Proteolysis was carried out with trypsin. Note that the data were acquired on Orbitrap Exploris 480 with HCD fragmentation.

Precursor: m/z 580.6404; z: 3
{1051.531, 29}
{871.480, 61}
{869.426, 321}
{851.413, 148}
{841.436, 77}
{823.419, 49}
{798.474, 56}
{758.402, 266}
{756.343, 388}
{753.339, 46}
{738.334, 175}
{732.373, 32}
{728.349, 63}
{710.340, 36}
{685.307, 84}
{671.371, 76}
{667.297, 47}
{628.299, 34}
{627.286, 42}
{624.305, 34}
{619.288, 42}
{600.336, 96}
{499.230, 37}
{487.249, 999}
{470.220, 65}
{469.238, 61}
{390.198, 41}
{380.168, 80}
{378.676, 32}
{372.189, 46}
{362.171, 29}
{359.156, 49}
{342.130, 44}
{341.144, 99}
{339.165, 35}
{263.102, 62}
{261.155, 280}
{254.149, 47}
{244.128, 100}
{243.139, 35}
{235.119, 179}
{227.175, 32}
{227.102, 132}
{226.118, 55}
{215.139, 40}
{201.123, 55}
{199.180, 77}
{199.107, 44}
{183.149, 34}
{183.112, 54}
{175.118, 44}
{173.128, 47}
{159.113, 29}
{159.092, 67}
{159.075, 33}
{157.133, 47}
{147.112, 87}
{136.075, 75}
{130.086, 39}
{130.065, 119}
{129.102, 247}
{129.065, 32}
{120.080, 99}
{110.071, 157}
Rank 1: HPYTWALISAIPENK
Conf.: firm, 99%
Alternative assignments: n/a
PTMs: none | Elemental formula: C82H122N20O22 | Calculated mass: 1738.9043 Da | Precursor mass error: -2.8 ppm | Intensity explained: 83% | Neutral mass: 1738.899 Da | Stretches of unproven order: H1-P2, Y3-T4
Fragment matches: 110.071: imm H; 129.102: y1-H2O; 130.086: y1-NH3; 136.075: imm Y; 147.112: y1; 159.075: int. SA; 159.092: imm W; 173.128: int. IS-CO; 183.112: int. IS-H2O; 199.107: int. PE-CO; 199.180: int. LI-CO; 201.123: int. IS; 227.102: int. PE; 227.175: int. LI; 235.119: b2; 244.128: y4^2+; 261.155: y2; 341.144: int. PEN; 362.171: int. PYT; 372.189: y3-H2O; 378.676: b6^2+; 380.168: b3-H2O; 390.198: y3; 469.238: y4-H2O; 470.220: y4-NH3; 487.249: y4; 499.230: b4; 600.336: y5; 619.288: int. PYTWA; 667.297: b5-H2O; 671.371: y6; 685.307: b5; 728.349: a6; 732.373: int. PYTWAL; 738.334: b6-H2O; 756.343: b6; 758.402: y7; 841.436: a7; 851.413: b7-H2O; 869.426: b7; 871.480: y8; 1051.531: b9-H2O